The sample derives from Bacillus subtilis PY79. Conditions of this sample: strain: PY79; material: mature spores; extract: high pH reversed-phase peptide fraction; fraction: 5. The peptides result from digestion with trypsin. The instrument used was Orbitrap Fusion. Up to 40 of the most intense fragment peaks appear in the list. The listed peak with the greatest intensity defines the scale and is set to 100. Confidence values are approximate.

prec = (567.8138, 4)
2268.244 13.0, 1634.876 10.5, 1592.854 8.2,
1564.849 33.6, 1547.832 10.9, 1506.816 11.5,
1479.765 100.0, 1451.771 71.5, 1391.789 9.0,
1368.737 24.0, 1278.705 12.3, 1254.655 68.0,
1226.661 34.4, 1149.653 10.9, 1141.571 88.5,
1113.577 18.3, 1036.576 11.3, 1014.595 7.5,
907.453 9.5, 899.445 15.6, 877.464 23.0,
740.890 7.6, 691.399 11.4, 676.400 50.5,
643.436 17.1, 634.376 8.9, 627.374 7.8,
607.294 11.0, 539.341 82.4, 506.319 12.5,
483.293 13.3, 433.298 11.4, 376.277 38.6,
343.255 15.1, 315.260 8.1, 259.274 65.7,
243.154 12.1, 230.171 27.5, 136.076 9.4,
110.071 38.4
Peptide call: (tmt)-IYQGADLELPQIHYK(tmt) with a sodium ion in place of a proton (+21.982 Da) (unlocalised)
Match probability: 0.90
Runners-up: none close
From protein: Surfactin synthase subunit 2 (srfAB, Q04747)
Measured neutral mass: 2267.226 Da
Labelled peaks: Imm-H 110.071, Imm-Y 136.076, tag ion 230.171, a1 315.260, b1 343.255, y1 376.277, b2 506.319, y2 539.341, b3 634.376, y3 676.400, b4 691.399, b6 877.464, y6 1014.595, a8 1113.577, b8 1141.571, a9 1226.661, b9 1254.655, y8 1278.705, y9 1391.789, a11 1451.771, b11 1479.765, y10 1506.816, a12 1564.849, b12 1592.854, y12 1634.876, p 2268.244